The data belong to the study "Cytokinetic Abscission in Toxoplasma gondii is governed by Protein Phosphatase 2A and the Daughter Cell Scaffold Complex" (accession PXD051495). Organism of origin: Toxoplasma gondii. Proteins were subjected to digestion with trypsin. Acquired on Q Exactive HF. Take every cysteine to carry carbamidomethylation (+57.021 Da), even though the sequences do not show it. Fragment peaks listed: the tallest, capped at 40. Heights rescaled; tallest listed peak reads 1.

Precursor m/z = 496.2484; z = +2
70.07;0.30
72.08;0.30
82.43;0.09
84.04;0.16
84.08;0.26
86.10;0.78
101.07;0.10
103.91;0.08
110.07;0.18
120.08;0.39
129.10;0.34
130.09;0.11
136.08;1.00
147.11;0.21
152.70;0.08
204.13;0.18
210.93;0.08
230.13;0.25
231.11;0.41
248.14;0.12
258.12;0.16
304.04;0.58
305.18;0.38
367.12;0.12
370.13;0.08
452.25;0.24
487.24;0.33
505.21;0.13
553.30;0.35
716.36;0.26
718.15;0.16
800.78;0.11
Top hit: QFYTFTGK
Assignment confidence: 99%
Other contenders: nothing close
Mods: none
Formula: C48H66N10O13
Error: +1.2 ppm
Share of listed intensity explained: 55%
Backbone bonds with an ion: 6 of 7
Protein match: Phosphorylase family protein (TGME49_310640, A0A125YRW4)
Precursor neutral mass: 990.482 Da
Order not fixed by the main ion series: Q1-F2
Peak assignments: imm Q-NH3 84.04, imm K-NH3 84.08, a1 101.07, imm F 120.08, y1-H2O 129.10, y1-NH3 130.09, imm Y 136.08, y1 147.11, y2 204.13, a2 248.14, b2-H2O 258.12, y3 305.18, y4 452.25, precursor-H2O++ 487.24, y5 553.30, y6 716.36